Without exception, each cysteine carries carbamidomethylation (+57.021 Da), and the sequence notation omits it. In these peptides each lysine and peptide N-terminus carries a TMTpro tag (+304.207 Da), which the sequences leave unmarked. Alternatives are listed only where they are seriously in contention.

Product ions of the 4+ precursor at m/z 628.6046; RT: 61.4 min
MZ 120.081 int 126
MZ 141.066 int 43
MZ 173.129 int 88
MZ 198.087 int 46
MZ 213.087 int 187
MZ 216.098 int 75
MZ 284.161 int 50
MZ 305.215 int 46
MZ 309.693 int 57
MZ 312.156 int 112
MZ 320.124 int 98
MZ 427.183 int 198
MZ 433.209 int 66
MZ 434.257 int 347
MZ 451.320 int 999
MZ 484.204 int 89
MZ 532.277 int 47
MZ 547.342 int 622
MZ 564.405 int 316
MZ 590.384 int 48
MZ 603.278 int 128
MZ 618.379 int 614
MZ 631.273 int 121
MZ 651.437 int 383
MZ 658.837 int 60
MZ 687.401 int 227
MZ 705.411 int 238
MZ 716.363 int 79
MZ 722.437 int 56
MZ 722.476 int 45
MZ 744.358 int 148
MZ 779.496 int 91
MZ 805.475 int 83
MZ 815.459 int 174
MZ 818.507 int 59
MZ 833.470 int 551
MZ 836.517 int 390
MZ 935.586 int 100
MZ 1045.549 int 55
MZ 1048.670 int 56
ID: ELASQPDVDGFLVGGASLK
Reliability: 99%
Monoisotopic mass: 2510.3877 Da
Precursor mass error: +0.6 ppm
Intensity explained: 90%
Bonds covered: 14 of 18
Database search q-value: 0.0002
From protein: Triosephosphate isomerase (Tpi1, P17751)
Position in protein: 220-238
Species: Mus musculus
Order not shown by the fragments: P6-D7, V8-F11
Assignments:
MZ 120.081 int 126 annotation Imm-F
MZ 141.066 int 43 annotation n/a
MZ 173.129 int 88 annotation n/a
MZ 198.087 int 46 annotation internal SQ-H2O
MZ 213.087 int 187 annotation internal PD
MZ 216.098 int 75 annotation internal SQ
MZ 284.161 int 50 annotation n/a
MZ 305.215 int 46 annotation cleaved tag
MZ 309.693 int 57 annotation n/a
MZ 312.156 int 112 annotation internal PDV
MZ 320.124 int 98 annotation internal DGF
MZ 427.183 int 198 annotation internal PDVD
MZ 433.209 int 66 annotation internal DGFL
MZ 434.257 int 347 annotation b1+
MZ 451.320 int 999 annotation y1+
MZ 484.204 int 89 annotation internal PDVDG
MZ 532.277 int 47 annotation n/a
MZ 547.342 int 622 annotation b2+
MZ 564.405 int 316 annotation y2+
MZ 590.384 int 48 annotation a3+
MZ 603.278 int 128 annotation n/a
MZ 618.379 int 614 annotation b3+
MZ 631.273 int 121 annotation internal PDVDGF
MZ 651.437 int 383 annotation y3+
MZ 658.837 int 60 annotation n/a
MZ 687.401 int 227 annotation b4-H2O+
MZ 705.411 int 238 annotation b4+
MZ 716.363 int 79 annotation n/a
MZ 722.437 int 56 annotation n/a
MZ 722.476 int 45 annotation y4+
MZ 744.358 int 148 annotation n/a
MZ 779.496 int 91 annotation y5+
MZ 805.475 int 83 annotation a5+
MZ 815.459 int 174 annotation b5-H2O+
MZ 818.507 int 59 annotation y6-H2O+
MZ 833.470 int 551 annotation b5+
MZ 836.517 int 390 annotation y6+
MZ 935.586 int 100 annotation y7+
MZ 1045.549 int 55 annotation b7+
MZ 1048.670 int 56 annotation y8+

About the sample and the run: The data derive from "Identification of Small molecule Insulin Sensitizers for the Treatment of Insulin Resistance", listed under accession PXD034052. Sample from Mus musculus. Proteolysis was carried out with trypsin. Instrument: Orbitrap Eclipse; fragmentation: HCD.